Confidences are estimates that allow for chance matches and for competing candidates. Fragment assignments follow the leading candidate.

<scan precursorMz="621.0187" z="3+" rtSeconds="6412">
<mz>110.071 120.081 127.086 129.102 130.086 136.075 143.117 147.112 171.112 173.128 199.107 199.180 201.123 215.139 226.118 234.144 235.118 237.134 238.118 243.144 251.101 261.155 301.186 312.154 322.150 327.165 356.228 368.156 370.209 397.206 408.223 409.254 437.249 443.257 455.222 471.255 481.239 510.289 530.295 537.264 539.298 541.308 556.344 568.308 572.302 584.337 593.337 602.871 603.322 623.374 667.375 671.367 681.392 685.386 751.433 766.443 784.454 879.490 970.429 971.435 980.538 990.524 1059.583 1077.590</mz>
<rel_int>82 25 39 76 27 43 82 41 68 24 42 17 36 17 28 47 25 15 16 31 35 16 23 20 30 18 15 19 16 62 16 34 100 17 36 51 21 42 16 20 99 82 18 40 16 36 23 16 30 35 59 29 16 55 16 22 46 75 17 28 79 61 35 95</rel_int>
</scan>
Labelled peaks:
- 147.112: y1
- 234.144: y2
- 397.206: y3
- 199.107: y3^2
- 510.289: y4
- 623.374: y5
- 751.433: y6
- 879.490: y8
- 980.538: y9
- 1077.590: y10
- 539.298: y10^2
- 243.144: b2
- 356.228: b3
- 471.255: b4
- 584.337: b5
- 685.386: b6
- 784.454: b7
- 129.102: y1-18
- 130.086: y1-17
- 1059.583: y10-18
- 530.295: y10-18^2
- 226.118: b2-17
- 667.375: b6-18
- 766.443: b7-18
- 443.257: a4
- 556.344: a5
- 173.128: int(TV-28)
- 201.123: int(TV)
- 215.139: int(IT)
- 251.101: int(YS)
- 327.165: int(PTGA)
- 370.209: int(GAQI)
- 455.222: int(PTGAQ)
- 568.308: int(PTGAQI)
- 136.075: Y immonium
First choice: NKIDITVPTGAQIIYSK (very high, 99%)
Molecular formula: C84H141N21O26
Calculated monoisotopic mass: 1860.0357 Da
Error: -0.7 ppm
Matched intensity: 59%
Bonds covered: 14 of 16
Protein match: 20 kDa chaperonin, chloroplastic (CPN20, O65282)
Location: 111-127
Order not fixed by the main ion series: N1-K2, G10-A11

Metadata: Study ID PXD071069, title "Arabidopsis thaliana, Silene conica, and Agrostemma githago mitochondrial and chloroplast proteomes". Sample details: organism: Arabidopsis thaliana; strain: Col-0; material: purified chloroplasts from rosette leaves; time: about 9 weeks after sowing; medium: potting mix, short day (10 h light); extract: PreOmics iST lysis, S-trap tryptic digest. Proteins were digested with trypsin. Fragmentation was carried out by HCD, with Q Exactive HF as the instrument.